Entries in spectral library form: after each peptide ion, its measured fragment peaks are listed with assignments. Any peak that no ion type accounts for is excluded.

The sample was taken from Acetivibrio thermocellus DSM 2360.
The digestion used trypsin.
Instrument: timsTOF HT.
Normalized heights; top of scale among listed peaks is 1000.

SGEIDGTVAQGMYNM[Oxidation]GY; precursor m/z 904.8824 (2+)
274.106 / 438 = b3
386.141 / 354 = y3
387.185 / 299 = b4
425.146 / 195 = int(YNM[Oxidation])
500.181 / 251 = y4
502.213 / 475 = b5
642.269 / 494 = b7-18
660.283 / 732 = b7
663.245 / 534 = y5
741.340 / 1000 = b8-18
759.355 / 537 = b8
830.389 / 222 = b9
851.300 / 681 = y7
958.442 / 414 = b10
962.344 / 248 = y8-17
979.375 / 525 = y8
1050.401 / 637 = y9
1146.513 / 170 = b12
Probability: 0.99

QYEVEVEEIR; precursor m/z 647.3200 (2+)
264.138 / 157 = a2
271.174 / 49 = y2-17
275.100 / 249 = b2-17
288.208 / 63 = y2
393.182 / 52 = a3
403.155 / 169 = b3-18
404.150 / 159 = b3-17
417.244 / 67 = y3
421.167 / 46 = b3
457.229 / 47 = int(EVEV)
546.286 / 213 = y4
628.326 / 62 = y5-17
631.272 / 62 = b5-18
638.315 / 545 = parent-18^2
645.357 / 467 = y5
748.354 / 45 = b6
756.391 / 112 = y6-18
774.400 / 1000 = y6
873.469 / 564 = y7
984.503 / 104 = y8-18
1002.512 / 222 = y8
1165.556 / 57 = y9
Probability: 0.99

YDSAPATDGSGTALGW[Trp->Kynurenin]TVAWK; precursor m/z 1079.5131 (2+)
279.096 / 67 = b2
333.194 / 147 = y2
348.119 / 121 = b3-18
366.130 / 155 = b3
385.171 / 112 = int(PATD)
404.229 / 232 = y3
409.172 / 56 = a4
419.156 / 148 = b4-18
437.167 / 197 = b4
503.298 / 140 = y4
516.210 / 40 = b5-18
534.217 / 63 = b5
587.243 / 49 = b6-18
604.347 / 148 = y5
605.258 / 177 = b6
688.292 / 68 = b7-18
706.304 / 118 = b7
794.418 / 44 = y6
803.318 / 39 = b8-18
821.331 / 150 = b8
851.441 / 210 = y7
852.924 / 65 = y17-17^2
853.429 / 83 = y17-17^2 iso1
861.428 / 1000 = y17^2
878.355 / 61 = b9
896.948 / 93 = y18^2
897.449 / 132 = y18^2 iso1
940.463 / 104 = y19^2
964.523 / 108 = y8
965.387 / 60 = b10
1035.564 / 99 = y9
1070.505 / 194 = parent-18^2
1123.452 / 57 = b12
1193.634 / 86 = y11
1307.579 / 40 = b14
1337.688 / 82 = y13
Probability: 0.90